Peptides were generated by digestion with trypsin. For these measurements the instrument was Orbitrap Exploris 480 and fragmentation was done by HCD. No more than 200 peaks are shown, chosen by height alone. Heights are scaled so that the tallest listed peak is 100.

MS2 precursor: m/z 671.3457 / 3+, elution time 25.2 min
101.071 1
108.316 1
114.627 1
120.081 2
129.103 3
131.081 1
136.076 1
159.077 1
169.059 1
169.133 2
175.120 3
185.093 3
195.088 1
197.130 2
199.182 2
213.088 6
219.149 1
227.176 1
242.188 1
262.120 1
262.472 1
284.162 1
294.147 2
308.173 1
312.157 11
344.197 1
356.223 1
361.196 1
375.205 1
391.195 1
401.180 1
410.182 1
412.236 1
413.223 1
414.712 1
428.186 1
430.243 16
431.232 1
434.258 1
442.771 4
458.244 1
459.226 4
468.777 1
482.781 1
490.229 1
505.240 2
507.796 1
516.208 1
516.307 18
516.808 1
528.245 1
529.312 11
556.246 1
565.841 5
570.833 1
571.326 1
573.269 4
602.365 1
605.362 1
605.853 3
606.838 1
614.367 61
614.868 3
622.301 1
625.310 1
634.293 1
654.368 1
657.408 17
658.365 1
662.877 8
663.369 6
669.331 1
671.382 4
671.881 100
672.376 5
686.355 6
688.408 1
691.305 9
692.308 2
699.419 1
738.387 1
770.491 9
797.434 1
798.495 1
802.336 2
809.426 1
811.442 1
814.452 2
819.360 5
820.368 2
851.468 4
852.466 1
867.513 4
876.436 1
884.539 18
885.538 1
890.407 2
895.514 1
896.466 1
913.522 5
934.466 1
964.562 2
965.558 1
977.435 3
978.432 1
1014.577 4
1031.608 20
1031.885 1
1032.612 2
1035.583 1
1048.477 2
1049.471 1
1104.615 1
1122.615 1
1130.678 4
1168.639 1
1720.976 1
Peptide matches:
  LIFKDAYLASAQGENSER [90%]
Modified residues: none; Formula: C88H138N24O30; Theoretical neutral mass: 2011.0011 Da; Precursor error: +7.1 ppm; Share of listed intensity explained: 12%; Backbone bonds with an ion: 11 of 17; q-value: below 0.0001; Neutral mass: 2011.015 Da; Stretches of unproven order: F3-A6, G13-E14, S16-E17
Annotated peaks: [(691.305, "y6+"), (819.360, "y7+"), (851.468, "b7+"), (977.435, "y9+"), (175.120, "y1+"), (199.182, "a2+"), (802.336, "y7-NH3+"), (964.562, "b8+"), (120.081, "immonium F"), (820.368, "y7+ isotope"), (890.407, "y8+"), (505.240, "y4+"), (1048.477, "y10+"), (692.308, "y6+ isotope"), (227.176, "b2+"), (101.071, "immonium Q"), (852.466, "b7+ isotope"), (401.180, "y7-H2O++"), (136.076, "immonium Y"), (978.432, "y9+ isotope"), (1035.583, "b9+"), (965.558, "b8+ isotope"), (1049.471, "y10+ isotope"), (1104.615, "b10-H2O+"), (391.195, "y3+"), (482.781, "b8++"), (1122.615, "b10+"), (688.408, "b6+"), (410.182, "y7++")]
Likely co-fragmented peptide: DPVFNLKVPASR (2+, m/z 671.88): b2+ 213.088, b3+ 312.157, y4+ 430.243, b4+ 459.226, y5+ 529.312, b5+ 573.269, y6+ 657.408, b6+ 686.355, y7+ 770.491, b7+ 814.452, y8+ 884.539, b8+ 913.522, y9+ 1031.608, y10+ 1130.678, b11+ 1168.639